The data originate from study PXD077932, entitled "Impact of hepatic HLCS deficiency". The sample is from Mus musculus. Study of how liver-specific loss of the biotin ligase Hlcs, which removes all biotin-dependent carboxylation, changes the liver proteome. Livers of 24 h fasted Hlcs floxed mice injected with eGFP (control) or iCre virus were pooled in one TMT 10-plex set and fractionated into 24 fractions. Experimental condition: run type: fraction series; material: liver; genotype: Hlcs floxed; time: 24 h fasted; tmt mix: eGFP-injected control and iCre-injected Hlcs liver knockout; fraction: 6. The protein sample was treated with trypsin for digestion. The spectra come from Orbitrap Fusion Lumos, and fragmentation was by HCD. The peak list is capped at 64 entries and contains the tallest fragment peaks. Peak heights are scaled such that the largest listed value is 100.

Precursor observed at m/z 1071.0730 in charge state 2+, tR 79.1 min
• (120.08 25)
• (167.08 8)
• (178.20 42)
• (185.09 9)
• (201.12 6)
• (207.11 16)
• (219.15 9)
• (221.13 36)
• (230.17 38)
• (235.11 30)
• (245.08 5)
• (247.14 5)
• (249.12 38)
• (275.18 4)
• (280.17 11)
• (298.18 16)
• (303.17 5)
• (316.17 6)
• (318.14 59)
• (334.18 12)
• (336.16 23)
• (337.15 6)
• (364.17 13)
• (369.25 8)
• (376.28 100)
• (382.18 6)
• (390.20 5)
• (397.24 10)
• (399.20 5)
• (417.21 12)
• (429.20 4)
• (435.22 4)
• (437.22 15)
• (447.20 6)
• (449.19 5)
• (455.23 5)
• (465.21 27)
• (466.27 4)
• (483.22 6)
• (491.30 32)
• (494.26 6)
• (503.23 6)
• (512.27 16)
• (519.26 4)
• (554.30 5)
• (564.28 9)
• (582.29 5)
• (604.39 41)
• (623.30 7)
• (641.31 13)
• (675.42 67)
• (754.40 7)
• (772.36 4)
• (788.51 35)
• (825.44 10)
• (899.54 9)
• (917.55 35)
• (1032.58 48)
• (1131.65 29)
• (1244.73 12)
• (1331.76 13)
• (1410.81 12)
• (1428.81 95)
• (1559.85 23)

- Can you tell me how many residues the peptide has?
  Residue count: 17.

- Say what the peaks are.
  y1: 376.28
y11: 1428.81
y4: 675.42
b3-H2O: 318.14
y7: 1032.58
y3: 604.39
tag ion: 230.17
b2: 249.12
a2: 221.13
y5: 788.51
y6: 917.55
y2: 491.30
internal-FS: 235.11
y8: 1131.65
b4-H2O: 465.21
immonium F: 120.08
y12: 1559.85
b3: 336.16
internal-PSL: 298.18
internal-FS-CO: 207.11
internal-PSLVD: 512.27
internal-PSLVDE: 641.31
internal-FSF-H2O: 364.17
y10: 1331.76
internal-SFV: 334.18
y9: 1244.73
y11-H2O: 1410.81
internal-PSL-H2O: 280.17
internal-PSLV: 397.24
y6-H2O: 899.54
b5-H2O: 564.28
internal-PS: 185.09
internal-FV-CO: 219.15
internal-PS-H2O: 167.08
b4: 483.22
internal-SFV-H2O: 316.17
internal-FSF: 382.18
internal-SL: 201.12
internal-FV: 247.14
b5: 582.29
a4: 455.23
internal-DE: 245.08
a5: 554.30
internal-DEIA: 429.20

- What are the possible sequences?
  #1 TFSFVMPSLVDEIALDK[TMT6plex]	99%

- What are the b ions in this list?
  b2, b3, b4 and b5.